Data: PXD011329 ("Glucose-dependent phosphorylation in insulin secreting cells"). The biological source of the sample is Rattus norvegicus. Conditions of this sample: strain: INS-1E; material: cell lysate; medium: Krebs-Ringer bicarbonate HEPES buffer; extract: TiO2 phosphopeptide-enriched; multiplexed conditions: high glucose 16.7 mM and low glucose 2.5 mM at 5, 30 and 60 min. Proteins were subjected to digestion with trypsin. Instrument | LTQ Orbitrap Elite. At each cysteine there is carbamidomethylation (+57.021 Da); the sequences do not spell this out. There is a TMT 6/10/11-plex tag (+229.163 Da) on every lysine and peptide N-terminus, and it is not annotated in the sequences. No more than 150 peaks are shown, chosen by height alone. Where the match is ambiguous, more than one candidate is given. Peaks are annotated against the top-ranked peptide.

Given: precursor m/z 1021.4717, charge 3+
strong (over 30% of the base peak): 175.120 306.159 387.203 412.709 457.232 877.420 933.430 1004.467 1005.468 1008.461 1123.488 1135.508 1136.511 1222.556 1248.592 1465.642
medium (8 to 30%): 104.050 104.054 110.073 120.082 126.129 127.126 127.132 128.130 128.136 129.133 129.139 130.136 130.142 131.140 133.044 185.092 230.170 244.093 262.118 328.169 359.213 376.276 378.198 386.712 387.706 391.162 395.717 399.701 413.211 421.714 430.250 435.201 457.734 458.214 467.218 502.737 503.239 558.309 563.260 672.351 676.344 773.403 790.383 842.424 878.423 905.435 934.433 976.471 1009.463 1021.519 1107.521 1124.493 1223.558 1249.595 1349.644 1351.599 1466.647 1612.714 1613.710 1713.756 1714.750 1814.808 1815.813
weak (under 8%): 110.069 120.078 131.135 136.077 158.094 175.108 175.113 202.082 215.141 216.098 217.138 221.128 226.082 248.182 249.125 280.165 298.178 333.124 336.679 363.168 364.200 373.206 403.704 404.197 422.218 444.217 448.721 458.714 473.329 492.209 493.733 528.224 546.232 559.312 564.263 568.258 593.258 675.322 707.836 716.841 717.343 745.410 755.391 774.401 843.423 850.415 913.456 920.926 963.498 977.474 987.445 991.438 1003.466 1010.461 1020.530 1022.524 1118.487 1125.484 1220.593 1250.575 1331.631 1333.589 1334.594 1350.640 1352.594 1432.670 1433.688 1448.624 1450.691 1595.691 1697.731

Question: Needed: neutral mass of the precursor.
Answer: 3061.393 Da = 3 × (m/z − 1.00728).

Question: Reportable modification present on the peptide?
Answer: None to report.

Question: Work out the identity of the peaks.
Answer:
| m/z | ion |
|---|---|
| 175.12 | y(1) |
| 306.16 | y(2) |
| 435.20 | y(3) |
| 563.26 | y(4) |
| 676.34 | y(5) |
| 790.38 | y(6) |
| 877.42 | y(7) |
| 1008.46 | y(8) |
| 1123.49 | y(9) |
| 1222.56 | y(10) |
| 1351.60 | y(11) |
| 1465.64 | y(12) |
| 1612.71 | y(13) |
| 1713.76 | y(14) |
| 1814.81 | y(15) |
| 359.21 | b(1) |
| 430.25 | b(2) |
| 558.31 | b(3) |
| 672.35 | b(4) |
| 773.40 | b(5) |
| 933.43 | b(6) |
| 1004.47 | b(7) |
| 1135.51 | b(8) |
| 1248.59 | b(9) |
| 1349.64 | b(10) |
| 1450.69 | b(11) |
| 158.09 | y(1)-NH3 |
| 546.23 | y(4)-NH3 |
| 991.44 | y(8)-NH3 |
| 1333.59 | y(11)-H2O |
| 1448.62 | y(12)-NH3 |
| 1595.69 | y(13)-NH3 |
| 755.39 | b(5)-H2O |
| 987.45 | b(7)-NH3 |
| 1118.49 | b(8)-NH3 |
| 1331.63 | b(10)-H2O |
| 1432.67 | b(11)-H2O |
| 745.41 | a(5) |
| 905.44 | a(6) |
| 976.47 | a(7) |
| 1220.59 | a(9) |
| 202.08 | int(SN) |
| 215.14 | int(LT) |
| 216.10 | int(NT) |
| 221.13 | int(TF-CO) |
| 226.08 | int(NE-H2O) |
| 244.09 | int(NE) |
| 249.13 | int(TF) |
| 262.12 | int(FN) |
| 333.12 | int(TCA) |
| 363.17 | int(TFN) |
| 391.16 | int(FNE) |
| 492.21 | int(TFNE) |
| 104.05 | M immonium |
| 120.08 | F immonium |
| 133.04 | C(cam) immonium |
| 230.17 | tag ion |
| 126.13 | tag reporter |
| 127.13 | tag reporter |
| 127.13 | tag reporter |
| 128.13 | tag reporter |
| 128.14 | tag reporter |
| 129.13 | tag reporter |
| 129.14 | tag reporter |
| 130.14 | tag reporter |
| 130.14 | tag reporter |
| 131.14 | tag reporter |
| 131.14 | tag reporter |
| 559.31 | b(3)+i |
| 564.26 | y(4)+i |
| 774.40 | b(5)+i |
| 878.42 | y(7)+i |
| 934.43 | b(6)+i |
| 977.47 | a(7)+i |
| 1005.47 | b(7)+i |
| 1009.46 | y(8)+i |
| 1010.46 | y(8)+2i |
| 1124.49 | y(9)+i |
| 1136.51 | b(8)+i |
| 1223.56 | y(10)+i |
| 1249.60 | b(9)+i |
| 1334.59 | y(11)-H2O+i |
| 1350.64 | b(10)+i |
| 1352.59 | y(11)+i |
| 1466.65 | y(12)+i |
| 1613.71 | y(13)+i |
| 1714.75 | y(14)+i |
| 1815.81 | y(15)+i |

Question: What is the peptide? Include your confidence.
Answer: EAQNTCAMLTTFNEVDMSNIQEMR [confident, 99%]

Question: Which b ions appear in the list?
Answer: b1, b2, b3, b4, b5, b6, b7, b8, b9, b10 and b11.

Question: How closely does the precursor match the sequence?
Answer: The theoretical value, m/z 1021.4678, yields a relative error of +3.8 ppm.

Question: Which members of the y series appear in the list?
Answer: y1, y2, y3, y4, y5, y6, y7, y8, y9, y10, y11, y12, y13, y14 and y15.

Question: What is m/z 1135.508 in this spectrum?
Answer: m/z 1135.508: b(8), the first 8 residues (EAQNTCAM), charge 1+.